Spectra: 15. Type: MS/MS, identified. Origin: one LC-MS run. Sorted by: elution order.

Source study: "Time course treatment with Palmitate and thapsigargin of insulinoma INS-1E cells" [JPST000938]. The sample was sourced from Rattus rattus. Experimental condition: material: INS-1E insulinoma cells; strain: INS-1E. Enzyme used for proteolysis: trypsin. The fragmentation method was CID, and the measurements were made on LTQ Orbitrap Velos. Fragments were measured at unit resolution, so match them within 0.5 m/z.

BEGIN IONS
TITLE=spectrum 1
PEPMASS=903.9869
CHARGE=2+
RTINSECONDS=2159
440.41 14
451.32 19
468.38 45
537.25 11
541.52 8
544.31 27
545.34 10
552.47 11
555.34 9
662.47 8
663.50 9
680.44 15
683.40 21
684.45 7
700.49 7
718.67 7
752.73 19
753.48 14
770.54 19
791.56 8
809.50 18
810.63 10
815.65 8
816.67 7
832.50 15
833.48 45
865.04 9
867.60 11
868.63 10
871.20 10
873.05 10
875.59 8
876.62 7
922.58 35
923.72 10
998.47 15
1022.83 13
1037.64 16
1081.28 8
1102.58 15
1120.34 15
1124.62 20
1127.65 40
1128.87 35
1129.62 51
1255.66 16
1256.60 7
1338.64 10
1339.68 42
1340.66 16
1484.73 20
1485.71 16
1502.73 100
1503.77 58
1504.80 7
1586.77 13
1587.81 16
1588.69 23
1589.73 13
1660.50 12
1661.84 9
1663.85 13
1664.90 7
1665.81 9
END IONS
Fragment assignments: 451.32 -> y1 +K(itraq8), 552.47 -> y2 +T, 680.44 -> y3 +Q, 809.50 -> y4 +E, 922.58 -> y5 +L, 1037.64 -> y6 +D, 1124.62 -> y7 +S, 1339.68 -> y9 +SQ, 468.38 -> b1 +(itraq8)-Y, 555.34 -> b2 +S, 683.40 -> b3 +Q, 770.54 -> b4 +S, 998.47 -> b6 +DL, 1127.65 -> b7 +E, 1255.66 -> b8 +Q, 662.47 -> y3-H2O, 663.50 -> y3-NH3, 791.56 -> y4-H2O, 537.25 -> b2-H2O, 1338.64 -> b9-H2O, 440.41 -> a1, 684.45 -> b3 isotope, 810.63 -> y4 isotope, 923.72 -> y5 isotope, 1256.60 -> b8 isotope, 1340.66 -> y9 isotope
Peptide call: (itraq8)-YSQSDLEQTK(itraq8) (very strong)
Formula: C64[13C]14H127N19[15N]2O27; Calculated mass: 1805.9621 Da; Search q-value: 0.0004

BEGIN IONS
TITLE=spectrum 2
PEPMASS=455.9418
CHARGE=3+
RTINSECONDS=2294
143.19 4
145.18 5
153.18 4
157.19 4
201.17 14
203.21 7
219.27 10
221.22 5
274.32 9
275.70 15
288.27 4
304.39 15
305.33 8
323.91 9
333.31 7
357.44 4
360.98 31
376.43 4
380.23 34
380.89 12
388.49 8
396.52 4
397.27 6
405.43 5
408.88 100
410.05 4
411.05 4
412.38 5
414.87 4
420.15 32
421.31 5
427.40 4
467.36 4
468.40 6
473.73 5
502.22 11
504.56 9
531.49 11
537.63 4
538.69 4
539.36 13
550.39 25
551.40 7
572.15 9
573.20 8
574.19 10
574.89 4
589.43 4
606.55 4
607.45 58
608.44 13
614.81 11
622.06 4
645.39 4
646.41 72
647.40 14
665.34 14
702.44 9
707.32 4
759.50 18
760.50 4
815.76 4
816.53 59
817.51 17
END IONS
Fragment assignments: 550.39 -> y2 +VK(itraq8), 275.70 -> y2 2+, 607.45 -> y3 +G, 304.39 -> y3 2+, 360.98 -> y4 2+ +L, 420.15 -> b1 +(itraq8)-D, 646.41 -> b3 +PE, 323.91 -> b3 2+, 759.50 -> b4 +L, 380.23 -> b4 2+, 816.53 -> b5 +G, 408.88 -> b5 2+, 589.43 -> y3-H2O, 421.31 -> b1 isotope, 551.40 -> y2 isotope, 608.44 -> y3 isotope, 647.40 -> b3 isotope, 760.50 -> b4 isotope, 817.51 -> b5 isotope
Peptide call: (itraq8)-DPELGVK(itraq8) (strong)
Formula: C47[13C]14H104N14[15N]2O18; Calculated mass: 1364.8125 Da; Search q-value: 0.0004

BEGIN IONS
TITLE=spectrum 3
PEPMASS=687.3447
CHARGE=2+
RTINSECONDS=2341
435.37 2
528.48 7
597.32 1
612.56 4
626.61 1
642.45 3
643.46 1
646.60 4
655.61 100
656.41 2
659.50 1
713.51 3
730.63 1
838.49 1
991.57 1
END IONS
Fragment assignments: 642.45 -> y6, 713.51 -> y7 +A, 435.37 -> y8 2+ +R, 643.46 -> y6 isotope
Peptide call: (ac)-M(ox)EGERAPLLGSR (strong)
Formula: C56H96N18O20S; Calculated mass: 1372.6769 Da; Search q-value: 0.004

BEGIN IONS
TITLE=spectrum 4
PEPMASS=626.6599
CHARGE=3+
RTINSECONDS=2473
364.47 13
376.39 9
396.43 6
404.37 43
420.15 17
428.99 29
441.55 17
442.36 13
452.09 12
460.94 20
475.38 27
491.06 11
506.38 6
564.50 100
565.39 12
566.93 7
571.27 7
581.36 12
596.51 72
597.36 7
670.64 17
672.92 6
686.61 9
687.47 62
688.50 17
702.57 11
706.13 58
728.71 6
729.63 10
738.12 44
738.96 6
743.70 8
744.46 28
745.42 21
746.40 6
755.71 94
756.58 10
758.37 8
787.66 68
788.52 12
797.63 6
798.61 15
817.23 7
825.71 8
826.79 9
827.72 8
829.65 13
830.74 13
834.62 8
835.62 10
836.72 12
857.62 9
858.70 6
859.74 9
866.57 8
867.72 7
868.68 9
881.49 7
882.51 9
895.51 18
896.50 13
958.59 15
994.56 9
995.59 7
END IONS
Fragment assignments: 506.38 -> y4, 396.43 -> y6 2+ +RE, 460.94 -> y7 2+ +E, 596.51 -> y10 2+ +AAE, 702.57 -> y12 2+ +PD, 738.12 -> y13 2+ +A, 404.37 -> b1 +(itraq8)-V, 475.38 -> b2 +A, 687.47 -> b4 +PD, 758.37 -> b5 +A, 829.65 -> b6 +A, 958.59 -> b7 +E, 743.70 -> b11 2+, 817.23 -> b12 2+ +M(ox), 376.39 -> a1, 688.50 -> b4 isotope
Peptide call: (itraq8)-VAPDAAEERELM(ox)AR (very strong)
Formula: C71[13C]7H132N23[15N]O27S; Calculated mass: 1876.9620 Da; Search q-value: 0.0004

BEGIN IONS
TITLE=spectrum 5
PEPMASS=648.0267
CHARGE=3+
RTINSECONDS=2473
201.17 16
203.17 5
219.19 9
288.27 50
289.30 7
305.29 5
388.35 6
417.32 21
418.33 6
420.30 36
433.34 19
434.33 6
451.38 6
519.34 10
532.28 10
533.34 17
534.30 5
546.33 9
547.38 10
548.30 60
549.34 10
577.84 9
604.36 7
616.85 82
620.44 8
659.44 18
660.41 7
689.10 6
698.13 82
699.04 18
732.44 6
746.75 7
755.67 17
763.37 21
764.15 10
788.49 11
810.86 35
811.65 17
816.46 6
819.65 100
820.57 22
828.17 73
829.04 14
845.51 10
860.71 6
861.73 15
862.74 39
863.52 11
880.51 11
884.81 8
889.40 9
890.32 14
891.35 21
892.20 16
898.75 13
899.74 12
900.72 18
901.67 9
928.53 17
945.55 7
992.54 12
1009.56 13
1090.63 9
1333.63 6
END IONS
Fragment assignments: 288.27 -> y2 +LR, 417.32 -> y3 +E, 546.33 -> y4 +E, 659.44 -> y5 +L, 788.49 -> y6 +E, 698.13 -> y9 2+ +SSK(itraq8), 755.67 -> y10 2+ +D, 433.34 -> b1 +(itraq8)-Q, 548.30 -> b2 +D, 577.84 -> b5 2+ +SSK(itraq8), 763.37 -> b8 2+ +ELE, 828.17 -> b9 2+ +E, 884.81 -> b10 2+ +L, 689.10 -> y9-H2O 2+, 418.33 -> y3 isotope, 434.33 -> b1 isotope, 549.34 -> b2 isotope, 660.41 -> y5 isotope
Peptide call: (itraq8)-QDSSK(itraq8)ELEELR (very strong)
Formula: C68[13C]14H140N22[15N]2O29; Calculated mass: 1941.0628 Da; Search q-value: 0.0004

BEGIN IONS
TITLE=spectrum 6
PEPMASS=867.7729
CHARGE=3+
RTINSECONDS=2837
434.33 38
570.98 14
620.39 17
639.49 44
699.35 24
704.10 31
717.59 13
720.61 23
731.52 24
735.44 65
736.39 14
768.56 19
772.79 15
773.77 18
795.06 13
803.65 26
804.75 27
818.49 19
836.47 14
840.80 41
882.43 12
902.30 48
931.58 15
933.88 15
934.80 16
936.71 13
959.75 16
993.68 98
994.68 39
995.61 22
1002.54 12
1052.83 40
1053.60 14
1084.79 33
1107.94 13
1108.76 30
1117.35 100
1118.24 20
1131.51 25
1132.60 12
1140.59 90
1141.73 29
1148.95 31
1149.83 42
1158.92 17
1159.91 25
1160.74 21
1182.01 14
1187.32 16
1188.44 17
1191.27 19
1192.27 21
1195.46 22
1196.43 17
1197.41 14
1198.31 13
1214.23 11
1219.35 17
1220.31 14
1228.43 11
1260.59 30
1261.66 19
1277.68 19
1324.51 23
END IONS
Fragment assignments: 720.61 -> y3 +K(itraq8)IR, 936.71 -> y5 +SE, 993.68 -> y6 +G, 1140.59 -> y7 +F, 570.98 -> y7 2+, 1277.68 -> y8 +H, 639.49 -> y8 2+, 704.10 -> y9 2+ +E, 768.56 -> y10 2+ +E, 1084.79 -> y16 2+, 434.33 -> b1 +(itraq8)-E, 620.39 -> b3 +GE, 735.44 -> b4 +D, 882.43 -> b5 +M(ox), 731.52 -> b10 2+, 1214.23 -> b16 2+, 736.39 -> b4 isotope, 994.68 -> y6 isotope, 1141.73 -> y7 isotope
Peptide call: (itraq8)-EGEDM(ox)IAEEHFGSEK(itraq8)IR (very strong)
Formula: C97[13C]14H177N29[15N]2O38S; Calculated mass: 2600.3002 Da; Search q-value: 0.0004

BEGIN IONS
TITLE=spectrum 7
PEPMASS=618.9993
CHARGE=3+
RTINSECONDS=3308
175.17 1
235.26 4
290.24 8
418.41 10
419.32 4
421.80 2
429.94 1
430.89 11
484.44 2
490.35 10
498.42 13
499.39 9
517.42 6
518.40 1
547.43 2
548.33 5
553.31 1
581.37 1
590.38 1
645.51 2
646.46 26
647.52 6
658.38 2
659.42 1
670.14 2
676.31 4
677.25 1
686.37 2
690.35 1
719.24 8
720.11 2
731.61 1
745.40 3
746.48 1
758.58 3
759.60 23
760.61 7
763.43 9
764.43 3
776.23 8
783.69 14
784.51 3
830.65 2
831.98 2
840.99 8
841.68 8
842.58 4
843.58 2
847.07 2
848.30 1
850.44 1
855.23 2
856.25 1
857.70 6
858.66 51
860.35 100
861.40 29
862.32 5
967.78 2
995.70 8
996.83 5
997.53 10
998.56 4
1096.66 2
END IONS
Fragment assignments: 290.24 -> y2 +DR, 548.33 -> y4 +EE, 676.31 -> y5 +Q, 763.43 -> y6 +S, 860.35 -> y7 +P, 430.89 -> y7 2+, 997.53 -> y8 +H, 1096.66 -> y9 +V, 418.41 -> b1 +(itraq8)-L, 517.42 -> b2 +V, 646.46 -> b3 +E, 759.60 -> b4 +I, 858.66 -> b5 +V, 995.70 -> b6 +H, 498.42 -> b6 2+, 719.24 -> b10 2+, 783.69 -> b11 2+ +E, 840.99 -> b12 2+ +D, 745.40 -> y6-H2O, 490.35 -> y8-H2O 2+, 645.51 -> b9-H2O 2+, 831.98 -> b12-H2O 2+, 518.40 -> b2 isotope, 647.52 -> b3 isotope, 677.25 -> y5 isotope, 746.48 -> y6-H2O isotope, 760.61 -> b4 isotope, 764.43 -> y6 isotope, 861.40 -> y7 isotope, 996.83 -> b6 isotope, 998.56 -> y8 isotope
Peptide call: (itraq8)-LVEIVHPSQEEDR (very strong)
Formula: C73[13C]7H131N22[15N]O27; Calculated mass: 1853.9790 Da; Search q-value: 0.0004

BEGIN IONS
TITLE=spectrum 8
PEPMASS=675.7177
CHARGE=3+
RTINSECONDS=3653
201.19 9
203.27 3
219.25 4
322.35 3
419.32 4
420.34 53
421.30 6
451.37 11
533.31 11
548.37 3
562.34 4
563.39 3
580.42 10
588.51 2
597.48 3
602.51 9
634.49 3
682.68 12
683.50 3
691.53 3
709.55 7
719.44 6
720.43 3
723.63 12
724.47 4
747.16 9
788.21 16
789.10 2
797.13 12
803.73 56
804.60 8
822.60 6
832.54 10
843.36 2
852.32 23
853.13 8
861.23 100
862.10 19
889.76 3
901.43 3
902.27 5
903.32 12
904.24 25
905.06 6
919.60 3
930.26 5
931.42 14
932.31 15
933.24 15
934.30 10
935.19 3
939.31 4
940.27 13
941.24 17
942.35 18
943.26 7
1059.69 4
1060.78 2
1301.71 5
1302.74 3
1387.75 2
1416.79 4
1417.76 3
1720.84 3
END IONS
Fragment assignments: 451.37 -> y1 +K(itraq8), 580.42 -> y2 +E, 709.55 -> y3 +E, 822.60 -> y4 +L, 597.48 -> y7 2+ +SQR, 682.68 -> y9 2+ +GL, 747.16 -> y10 2+ +E, 803.73 -> y11 2+ +L, 420.34 -> b1 +(itraq8)-D, 533.31 -> b2 +L, 719.44 -> b4 +EG, 832.54 -> b5 +L, 919.60 -> b6 +S, 602.51 -> b8 2+ +QR, 723.63 -> b10 2+ +LE, 788.21 -> b11 2+ +E, 562.34 -> y2-H2O, 588.51 -> y7-H2O 2+, 634.49 -> a3, 421.30 -> b1 isotope, 720.43 -> b4 isotope
Peptide call: (itraq8)-DLEGLSQRLEEK(itraq8) (very strong)
Formula: C73[13C]14H149N23[15N]2O29; Calculated mass: 2024.1363 Da; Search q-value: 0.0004

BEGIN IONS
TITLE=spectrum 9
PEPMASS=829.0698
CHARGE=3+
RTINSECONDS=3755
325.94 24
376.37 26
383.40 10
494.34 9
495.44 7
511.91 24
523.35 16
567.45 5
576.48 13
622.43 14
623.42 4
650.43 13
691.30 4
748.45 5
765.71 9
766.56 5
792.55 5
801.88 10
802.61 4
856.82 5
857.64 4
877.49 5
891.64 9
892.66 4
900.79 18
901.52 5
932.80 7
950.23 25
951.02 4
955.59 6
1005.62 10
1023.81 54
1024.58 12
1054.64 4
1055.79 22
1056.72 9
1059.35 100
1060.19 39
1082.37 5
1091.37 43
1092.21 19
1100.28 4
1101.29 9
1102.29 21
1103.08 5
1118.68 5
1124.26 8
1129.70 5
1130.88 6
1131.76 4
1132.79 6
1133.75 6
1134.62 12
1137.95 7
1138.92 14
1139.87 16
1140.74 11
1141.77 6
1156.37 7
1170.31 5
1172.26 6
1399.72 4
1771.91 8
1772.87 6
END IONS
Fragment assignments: 494.34 -> y4, 650.43 -> y5 +R, 325.94 -> y5 2+, 383.40 -> y6 2+ +D, 511.91 -> y9 2+ +GAE, 576.48 -> y10 2+ +E, 932.80 -> y16 2+, 1055.79 -> y18 2+ +FV, 376.37 -> b1 +(itraq8)-A, 523.35 -> b2 +F, 622.43 -> b3 +V, 955.59 -> b6 +SM(ox)V, 1118.68 -> b7 +Y, 1156.37 -> b18 2+, 748.45 -> y6-NH3, 877.49 -> y7-NH3, 1134.62 -> y10-NH3, 567.45 -> y10-H2O 2+, 691.30 -> b4-H2O, 765.71 -> y13 2+ or y6, 623.42 -> b3 isotope
Peptide call: (itraq8)-AFVSM(ox)VYSEEGAEDRTFAR (very strong)
Formula: C101[13C]7H165N28[15N]O36S; Calculated mass: 2484.1898 Da; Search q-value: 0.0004

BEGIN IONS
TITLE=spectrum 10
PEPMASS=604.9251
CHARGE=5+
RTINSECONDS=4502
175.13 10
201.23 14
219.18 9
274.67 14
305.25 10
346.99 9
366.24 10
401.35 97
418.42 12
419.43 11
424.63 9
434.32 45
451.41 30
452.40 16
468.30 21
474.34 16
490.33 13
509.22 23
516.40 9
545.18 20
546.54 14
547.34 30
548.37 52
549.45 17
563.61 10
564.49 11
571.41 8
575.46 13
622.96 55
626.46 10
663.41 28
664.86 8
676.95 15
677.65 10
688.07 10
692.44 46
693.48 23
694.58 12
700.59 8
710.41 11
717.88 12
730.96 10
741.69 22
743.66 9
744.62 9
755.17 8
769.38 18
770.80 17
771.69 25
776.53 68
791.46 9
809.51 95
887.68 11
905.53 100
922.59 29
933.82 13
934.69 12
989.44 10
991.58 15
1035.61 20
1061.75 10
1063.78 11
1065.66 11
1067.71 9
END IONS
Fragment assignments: 175.13 -> y1 +R, 474.34 -> y4 +EAV, 545.18 -> y5 +A, 692.44 -> y6 +F, 791.46 -> y7 +V, 755.17 -> y11 2+, 468.30 -> b1 +(itraq8)-Y, 710.41 -> b3 +LE, 776.53 -> b11-H2O 2+, 693.48 -> y6 isotope
Peptide call: (itraq8)-YLEC(cam)SALQQDGVK(itraq8)EVFAEAVR (very strong)
Formula: C119[13C]14H214N34[15N]2O41S; Calculated mass: 3019.5898 Da; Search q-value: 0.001

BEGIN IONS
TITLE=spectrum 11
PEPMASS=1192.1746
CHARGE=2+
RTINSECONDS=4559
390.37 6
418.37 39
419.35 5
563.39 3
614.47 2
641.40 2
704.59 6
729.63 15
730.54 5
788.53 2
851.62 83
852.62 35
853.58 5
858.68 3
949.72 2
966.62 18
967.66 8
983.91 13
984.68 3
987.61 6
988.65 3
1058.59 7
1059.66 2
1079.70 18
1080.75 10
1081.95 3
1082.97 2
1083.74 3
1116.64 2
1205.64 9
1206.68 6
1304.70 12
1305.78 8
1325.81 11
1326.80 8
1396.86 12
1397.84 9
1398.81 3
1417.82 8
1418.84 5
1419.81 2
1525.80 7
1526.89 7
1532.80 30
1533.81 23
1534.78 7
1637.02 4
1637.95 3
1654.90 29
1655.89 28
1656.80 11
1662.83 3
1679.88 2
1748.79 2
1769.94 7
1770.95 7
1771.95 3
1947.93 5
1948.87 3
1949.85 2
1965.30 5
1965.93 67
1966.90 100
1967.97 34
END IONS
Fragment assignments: 704.59 -> y3 +K(itraq8)PR, 851.62 -> y4 +F, 966.62 -> y5 +D, 1079.70 -> y6 +I, 1325.81 -> y8 +FV, 1396.86 -> y9 +A, 1525.80 -> y10 +E, 1654.90 -> y11 +E, 1769.94 -> y12 +D, 1965.93 -> y14 +PV, 983.91 -> y14 2+, 418.37 -> b1 +(itraq8)-L, 614.47 -> b3 +PV, 729.63 -> b4 +D, 858.68 -> b5 +E, 987.61 -> b6 +E, 1058.59 -> b7 +A, 1205.64 -> b8 +F, 1304.70 -> b9 +V, 1417.82 -> b10 +I, 1532.80 -> b11 +D, 1679.88 -> b12 +F, 949.72 -> y5-NH3, 1637.02 -> y11-H2O, 390.37 -> a1, 419.35 -> b1 isotope, 730.54 -> b4 isotope, 852.62 -> y4 isotope, 967.66 -> y5 isotope, 988.65 -> b6 isotope, 1059.66 -> b7 isotope, 1080.75 -> y6 isotope, 1206.68 -> b8 isotope, 1305.78 -> b9 isotope, 1326.80 -> y8 isotope, 1397.84 -> y9 isotope, 1418.84 -> b10 isotope, 1526.89 -> y10 isotope, 1533.81 -> b11 isotope, 1655.89 -> y11 isotope, 1770.95 -> y12 isotope, 1966.90 -> y14 isotope
Peptide call: (itraq8)-LPVDEEAFVIDFK(itraq8)PR (very strong)
Formula: C97[13C]14H175N25[15N]2O30; Calculated mass: 2382.3409 Da; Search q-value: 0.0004

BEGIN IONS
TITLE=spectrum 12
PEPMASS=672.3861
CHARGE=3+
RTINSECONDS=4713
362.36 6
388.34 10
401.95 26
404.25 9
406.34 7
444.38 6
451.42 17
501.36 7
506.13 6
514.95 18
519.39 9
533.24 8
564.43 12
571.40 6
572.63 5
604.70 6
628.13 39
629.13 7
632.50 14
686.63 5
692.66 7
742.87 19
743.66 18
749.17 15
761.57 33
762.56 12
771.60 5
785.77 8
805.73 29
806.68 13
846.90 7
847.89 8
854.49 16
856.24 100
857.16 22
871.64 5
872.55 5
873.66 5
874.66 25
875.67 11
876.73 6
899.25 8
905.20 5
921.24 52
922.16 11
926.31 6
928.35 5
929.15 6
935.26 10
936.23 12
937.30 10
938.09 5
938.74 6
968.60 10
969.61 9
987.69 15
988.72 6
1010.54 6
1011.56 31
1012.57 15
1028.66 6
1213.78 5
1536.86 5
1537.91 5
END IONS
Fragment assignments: 404.25 -> y3 +NDR, 533.24 -> y4 +E, 401.95 -> y6 2+ +LR, 1028.66 -> y8 +PE, 514.95 -> y8 2+, 571.40 -> y9 2+ +I, 628.13 -> y10 2+ +L, 692.66 -> y11 2+ +E, 749.17 -> y12 2+ +L, 805.73 -> y13 2+ +L, 406.34 -> b1 +(itraq8)-T, 519.39 -> b2 +L, 632.50 -> b3 +L, 761.57 -> b4 +E, 874.66 -> b5 +L, 987.69 -> b6 +I, 1213.78 -> b8 +PE, 921.24 -> b13 2+, 1010.54 -> y8-H2O, 1011.56 -> y8-NH3, 501.36 -> b2-H2O, 854.49 -> b12-H2O 2+, 762.56 -> b4 isotope, 875.67 -> b5 isotope, 988.72 -> b6 isotope, 1012.57 -> y8-NH3 isotope
Peptide call: (itraq8)-TLLELIPELRENDR (very strong)
Formula: C81[13C]7H151N24[15N]O28; Calculated mass: 2014.1366 Da; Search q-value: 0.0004

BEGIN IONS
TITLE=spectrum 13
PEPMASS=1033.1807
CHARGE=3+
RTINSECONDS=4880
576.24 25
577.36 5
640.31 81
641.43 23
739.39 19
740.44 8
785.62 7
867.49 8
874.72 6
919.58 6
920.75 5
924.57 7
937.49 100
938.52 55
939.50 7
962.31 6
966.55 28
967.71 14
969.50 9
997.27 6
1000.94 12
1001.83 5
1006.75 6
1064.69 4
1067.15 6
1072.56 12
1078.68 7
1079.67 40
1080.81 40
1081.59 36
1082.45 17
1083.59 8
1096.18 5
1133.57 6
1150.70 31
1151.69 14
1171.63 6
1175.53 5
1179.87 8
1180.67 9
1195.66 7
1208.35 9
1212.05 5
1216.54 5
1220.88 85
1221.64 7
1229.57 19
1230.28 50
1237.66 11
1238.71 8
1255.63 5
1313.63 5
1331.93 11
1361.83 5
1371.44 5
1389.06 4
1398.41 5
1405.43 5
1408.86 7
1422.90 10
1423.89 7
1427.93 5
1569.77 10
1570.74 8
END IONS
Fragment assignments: 640.31 -> y5, 739.39 -> y6 +V, 937.49 -> y8 +PT, 867.49 -> b5, 966.55 -> b6 +V, 1079.67 -> b7 +I, 1150.70 -> b8 +A, 1237.66 -> b9 +S, 1422.90 -> b11 +GQ, 1569.77 -> b12 +F, 785.62 -> b12 2+, 1080.81 -> b17 2+, 1229.57 -> b20 2+ +PTV, 1331.93 -> b22 2+ +GF, 1000.94 -> y18-H2O 2+, 1220.88 -> b20-H2O 2+, 641.43 -> y5 isotope, 740.44 -> y6 isotope, 938.52 -> y8 isotope, 967.71 -> b6 isotope, 1151.69 -> b8 isotope, 1238.71 -> b9 isotope, 1423.89 -> b11 isotope, 1570.74 -> b12 isotope
Peptide call: (itraq8)-TTFVNVIASGQFSEDM(ox)IPTVGFNM(ox)R (strong)
Formula: C129[13C]7H213N34[15N]O43S2; Calculated mass: 3096.5203 Da; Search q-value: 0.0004

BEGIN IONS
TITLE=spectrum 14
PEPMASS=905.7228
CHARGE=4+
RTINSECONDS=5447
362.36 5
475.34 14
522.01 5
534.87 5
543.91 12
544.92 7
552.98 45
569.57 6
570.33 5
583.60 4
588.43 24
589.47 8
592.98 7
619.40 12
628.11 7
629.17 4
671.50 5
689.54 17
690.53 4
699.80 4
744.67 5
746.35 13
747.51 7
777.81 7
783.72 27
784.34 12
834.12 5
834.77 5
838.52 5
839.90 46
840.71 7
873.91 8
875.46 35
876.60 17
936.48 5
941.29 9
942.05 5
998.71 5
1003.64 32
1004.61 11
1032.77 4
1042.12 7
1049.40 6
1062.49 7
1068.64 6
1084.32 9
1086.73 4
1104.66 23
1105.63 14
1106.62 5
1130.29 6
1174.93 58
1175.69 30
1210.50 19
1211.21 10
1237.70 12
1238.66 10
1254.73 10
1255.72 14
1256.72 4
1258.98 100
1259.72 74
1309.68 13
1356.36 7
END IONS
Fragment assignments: 746.35 -> y6, 941.29 -> y16 2+, 1174.93 -> y20 2+, 783.72 -> y20 3+, 1210.50 -> y21 2+ +A, 1258.98 -> y22 2+ +P, 839.90 -> y22 3+, 362.36 -> b1 +(itraq8)-G, 475.34 -> b2 +L, 588.43 -> b3 +L, 689.54 -> b4 +T, 875.46 -> b6 +GE, 1003.64 -> b7 +Q, 1104.66 -> b8 +T, 552.98 -> b8 2+, 671.50 -> b4-H2O, 1086.73 -> b8-H2O, 1254.73 -> b10-H2O, 1255.72 -> b10-NH3, 589.47 -> b3 isotope, 690.53 -> b4 isotope, 747.51 -> y6 isotope, 876.60 -> b6 isotope, 1004.61 -> b7 isotope, 1105.63 -> b8 isotope, 1256.72 -> b10-NH3 isotope
Peptide call: (itraq8)-GLLTGEQTPAPQELGSLFQAFVEREHQVYA (strong)
Formula: C156[13C]7H251N42[15N]O50; Calculated mass: 3618.8625 Da; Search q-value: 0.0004

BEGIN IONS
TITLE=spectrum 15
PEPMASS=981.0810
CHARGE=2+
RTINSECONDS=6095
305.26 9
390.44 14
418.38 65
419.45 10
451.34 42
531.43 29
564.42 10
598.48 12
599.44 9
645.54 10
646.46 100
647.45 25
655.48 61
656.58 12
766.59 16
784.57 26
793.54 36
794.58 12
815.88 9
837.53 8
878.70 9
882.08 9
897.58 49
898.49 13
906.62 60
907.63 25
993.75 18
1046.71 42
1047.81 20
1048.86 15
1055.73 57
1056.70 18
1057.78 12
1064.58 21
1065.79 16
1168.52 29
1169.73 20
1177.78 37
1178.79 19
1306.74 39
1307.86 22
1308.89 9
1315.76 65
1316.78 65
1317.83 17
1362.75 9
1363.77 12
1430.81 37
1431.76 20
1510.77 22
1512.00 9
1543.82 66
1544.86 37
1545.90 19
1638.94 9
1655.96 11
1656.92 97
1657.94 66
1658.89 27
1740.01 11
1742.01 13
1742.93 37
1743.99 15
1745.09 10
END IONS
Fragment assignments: 451.34 -> y1 +K(itraq8), 598.48 -> y2 +F, 655.48 -> y3 +G, 784.57 -> y4 +E, 897.58 -> y5 +L, 1055.73 -> y7 +SA, 1315.76 -> y9 +FL, 1430.81 -> y10 +D, 1543.82 -> y11 +I, 418.38 -> b1 +(itraq8)-I, 531.43 -> b2 +I, 646.46 -> b3 +D, 793.54 -> b4 +F, 906.62 -> b5 +L, 993.75 -> b6 +S, 1064.58 -> b7 +A, 1177.78 -> b8 +L, 1306.74 -> b9 +E, 1363.77 -> b10 +G, 1510.77 -> b11 +F, 1046.71 -> b7-H2O, 390.44 -> a1, 878.70 -> a5, 419.45 -> b1 isotope, 647.45 -> b3 isotope, 656.58 -> y3 isotope, 794.58 -> b4 isotope, 898.49 -> y5 isotope, 907.63 -> b5 isotope, 1047.81 -> b7-H2O isotope, 1056.70 -> y7 isotope, 1178.79 -> b8 isotope, 1307.86 -> b9 isotope, 1316.78 -> y9 isotope, 1431.76 -> y10 isotope, 1544.86 -> y11 isotope
Peptide call: (itraq8)-IIDFLSALEGFK(itraq8) (very strong)
Formula: C79[13C]14H149N19[15N]2O24; Calculated mass: 1960.1495 Da; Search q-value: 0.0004